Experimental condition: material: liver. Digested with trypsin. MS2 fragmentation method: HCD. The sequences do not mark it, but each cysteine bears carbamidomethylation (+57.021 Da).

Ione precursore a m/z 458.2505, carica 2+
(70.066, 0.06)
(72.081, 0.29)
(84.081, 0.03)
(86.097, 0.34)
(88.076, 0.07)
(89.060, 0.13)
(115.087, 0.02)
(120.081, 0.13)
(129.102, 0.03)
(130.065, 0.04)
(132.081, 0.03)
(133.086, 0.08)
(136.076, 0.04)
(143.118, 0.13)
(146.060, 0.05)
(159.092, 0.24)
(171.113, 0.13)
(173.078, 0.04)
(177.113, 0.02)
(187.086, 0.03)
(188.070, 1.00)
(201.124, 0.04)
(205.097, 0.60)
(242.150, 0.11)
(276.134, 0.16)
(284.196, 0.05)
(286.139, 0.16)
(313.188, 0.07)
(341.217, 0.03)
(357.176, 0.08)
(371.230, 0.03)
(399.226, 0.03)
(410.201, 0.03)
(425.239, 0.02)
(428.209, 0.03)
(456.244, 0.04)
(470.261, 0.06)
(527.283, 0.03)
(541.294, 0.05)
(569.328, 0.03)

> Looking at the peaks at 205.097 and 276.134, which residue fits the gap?
Observed 71.037, residue mass 71.037, matched to alanine (A).

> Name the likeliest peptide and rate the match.
VADIGLAAW [very strong, 99%]

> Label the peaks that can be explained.
immonium V	72.081
immonium L/I	86.097
a2	143.118
immonium W	159.092
b2	171.113
y1-H2O	187.086
y1	205.097
int GLA	242.150
y2	276.134
int IGL	284.196
b3	286.139
int GLAA	313.188
int ADIG	357.176
a4	371.230
b4	399.226
b5	456.244
b6	569.328

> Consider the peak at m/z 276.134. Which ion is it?
The peak at m/z 276.134 comes from y2, that is, the last 2 residues (AW), charge 1+.

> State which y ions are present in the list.
y1 and y2.

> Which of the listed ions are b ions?
b2, b3, b4, b5 and b6.